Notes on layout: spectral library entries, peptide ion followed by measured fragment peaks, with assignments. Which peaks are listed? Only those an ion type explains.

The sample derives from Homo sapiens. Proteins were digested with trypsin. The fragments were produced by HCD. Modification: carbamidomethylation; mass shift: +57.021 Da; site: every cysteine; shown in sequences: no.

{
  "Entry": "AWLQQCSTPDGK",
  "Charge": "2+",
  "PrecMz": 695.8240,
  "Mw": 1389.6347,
  "mzs": [129.10, 130.09, 147.11, 159.09, 185.09, 186.12, 204.13, 213.09, 230.13, 242.15, 257.12, 258.12, 272.18, 300.17, 319.16, 370.21, 371.21, 398.20, 416.21, 499.25, 501.72, 517.26, 604.29, 764.32, 875.36, 892.38, 1002.43, 1003.41, 1020.44, 1133.53],
  "intensities": [12, 5, 6, 9, 4, 4, 29, 5, 47, 15, 7, 100, 5, 4, 10, 4, 10, 13, 80, 4, 8, 13, 14, 23, 20, 21, 7, 19, 16, 20],
  "label": ["y1-H2O", "y1-NH3", "y1", "imm. W", "internal PD-CO", "y2-H2O", "y2", "internal PD", "a2", "internal LQ", "internal QQ", "b2", "internal WL-CO", "internal WL", "y3", "internal LQQ", "b3", "y4-H2O", "y4", "y5-H2O", "y9-H2O^2+", "y5", "y6", "y7", "y8-NH3", "y8", "y9-H2O", "y9-NH3", "y9", "y10"]
}
ID confidence: 99%

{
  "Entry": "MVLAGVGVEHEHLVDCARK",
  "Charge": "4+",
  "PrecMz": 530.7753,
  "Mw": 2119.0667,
  "mzs": [104.05, 110.07, 129.10, 157.10, 157.13, 185.13, 185.16, 203.12, 213.16, 231.12, 242.15, 267.11, 341.22, 344.20, 517.26, 534.28, 550.28, 569.28, 569.62, 592.96, 630.66, 632.81, 649.30, 688.82, 697.34, 746.87, 748.38, 766.38, 775.38, 824.91, 844.42, 853.43, 861.46, 880.43, 888.94, 998.52, 1127.56],
  "intensities": [24, 6, 26, 2, 24, 17, 10, 100, 6, 35, 15, 5, 2, 5, 10, 10, 7, 8, 14, 9, 5, 9, 11, 3, 12, 6, 12, 3, 44, 9, 2, 34, 5, 2, 26, 10, 4],
  "label": ["imm. M", "imm. H", "y1-H2O", "internal GV", "internal LA-CO", "internal LA", "internal VL-CO", "a2", "internal VL", "b2", "internal LAG", "internal EH", "internal VLAG", "b3", "y13^3+", "y4", "y14^3+", "y15^3+", "y15^3+ 13C", "y16^3+", "y17^3+", "y10^2+", "y5", "y11-NH3^2+", "y11^2+", "y12^2+", "y6", "y13-H2O^2+", "y13^2+", "y14^2+", "y7-NH3", "y15^2+", "y7", "y16-NH3^2+", "y16^2+", "y8", "y9"]
}
ID confidence: 99%

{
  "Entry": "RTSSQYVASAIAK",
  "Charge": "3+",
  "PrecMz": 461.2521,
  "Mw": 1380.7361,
  "mzs": [129.10, 136.08, 143.12, 147.11, 171.11, 201.12, 212.10, 218.15, 230.11, 235.14, 263.14, 271.64, 280.64, 280.67, 321.20, 330.21, 331.23, 343.20, 345.19, 362.17, 402.27, 414.20, 432.22, 447.22, 489.30, 532.28, 560.28, 560.34, 659.41, 695.35, 706.31, 723.34, 805.38, 822.48],
  "intensities": [3, 70, 2, 3, 2, 3, 3, 10, 2, 6, 3, 10, 7, 3, 2, 6, 5, 5, 4, 12, 6, 8, 13, 2, 28, 5, 74, 100, 47, 8, 11, 87, 2, 23],
  "label": ["y1-H2O", "imm. Y", "internal VA-CO", "y1", "internal VA", "y2-NH3", "internal ASA-H2O", "y2", "internal ASA", "internal YV-CO", "internal YV", "b5-H2O^2+", "b5^2+", "y6^2+", "y7-H2O^2+", "y7^2+", "y3", "internal ASAI", "b3", "b6^2+", "y4", "b4-H2O", "b4", "b8^2+", "y5", "a5", "b5", "y6", "y7", "a6", "b6-NH3", "b6", "b7-NH3", "y8"]
}
ID confidence: 99%